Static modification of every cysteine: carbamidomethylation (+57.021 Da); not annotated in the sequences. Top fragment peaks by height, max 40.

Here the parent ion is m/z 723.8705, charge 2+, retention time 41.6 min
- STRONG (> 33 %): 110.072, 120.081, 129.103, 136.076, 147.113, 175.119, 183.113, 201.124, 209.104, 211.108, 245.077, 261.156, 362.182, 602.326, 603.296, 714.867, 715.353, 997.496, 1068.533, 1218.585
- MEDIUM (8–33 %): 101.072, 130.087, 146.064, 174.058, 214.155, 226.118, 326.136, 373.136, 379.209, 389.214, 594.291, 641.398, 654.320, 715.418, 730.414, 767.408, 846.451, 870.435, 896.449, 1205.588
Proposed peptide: QLHATEITSSGFR
Estimated confidence: 0.99
Modified residues: none; Molecular formula: C62H99N19O21; Mass error: +0.1 ppm; Neutral mass: 1445.726 Da; Stretches of unproven order: Q1-L2, T8-S10, G11-F12
Ions assigned: 110.072 H immonium, 997.496 y9, 1068.533 b10, 603.296 y11^2, 715.353 parent-NH3^2, 714.867 parent-H2O^2, 175.119 y1, 120.081 F immonium, 209.104 int HA, 362.182 b3-NH3, 896.449 y8, 1205.588 y11, 101.072 a1, 767.408 y7, 379.209 b3, 654.320 y6, 214.155 a2, 594.291 y11-H2O^2

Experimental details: The sample comes from Homo sapiens. Recorded for this sample: material: kidney tissue; method: LC-MS/MS, Q Exactive HF. Fragmented using HCD.